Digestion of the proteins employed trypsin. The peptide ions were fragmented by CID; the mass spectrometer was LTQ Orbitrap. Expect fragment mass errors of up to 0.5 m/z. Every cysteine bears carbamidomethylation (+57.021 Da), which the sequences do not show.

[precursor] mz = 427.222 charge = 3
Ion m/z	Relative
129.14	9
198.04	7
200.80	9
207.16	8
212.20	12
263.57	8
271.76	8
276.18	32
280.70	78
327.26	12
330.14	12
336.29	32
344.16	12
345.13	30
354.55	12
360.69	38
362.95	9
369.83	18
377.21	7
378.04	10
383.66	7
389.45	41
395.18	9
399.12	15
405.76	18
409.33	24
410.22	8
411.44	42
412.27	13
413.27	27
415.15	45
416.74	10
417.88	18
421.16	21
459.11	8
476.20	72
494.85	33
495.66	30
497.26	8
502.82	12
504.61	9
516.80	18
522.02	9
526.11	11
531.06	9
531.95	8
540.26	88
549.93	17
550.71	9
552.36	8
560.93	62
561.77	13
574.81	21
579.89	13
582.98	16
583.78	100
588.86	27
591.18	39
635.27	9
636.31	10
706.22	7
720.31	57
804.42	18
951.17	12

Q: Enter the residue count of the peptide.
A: Peptide length = 10 residues.

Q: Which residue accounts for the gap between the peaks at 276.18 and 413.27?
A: A difference of 137.09 is observed; it matches histidine (H), residue mass 137.06.

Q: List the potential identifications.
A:
1) LSKFDEFHTR (0.99)

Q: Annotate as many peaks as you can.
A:
* 207.16 = y3(2+)
* 276.18 = y2
* 280.70 = y4(2+)
* 345.13 = y5(2+)
* 360.69 = b6(2+) or y8(3+)
* 383.66 = y9-H2O(3+)
* 395.18 = y3-H2O
* 413.27 = y3
* 476.20 = b4 or y7(2+)
* 502.82 = b8(2+)
* 540.26 = y8(2+)
* 583.78 = y9(2+)
* 591.18 = b5
* 720.31 = b6
* 804.42 = y6

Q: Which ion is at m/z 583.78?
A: You are looking at y9(2+) at m/z 583.78, which corresponds to the last 9 residues (SKFDEFHTR), charge 2+.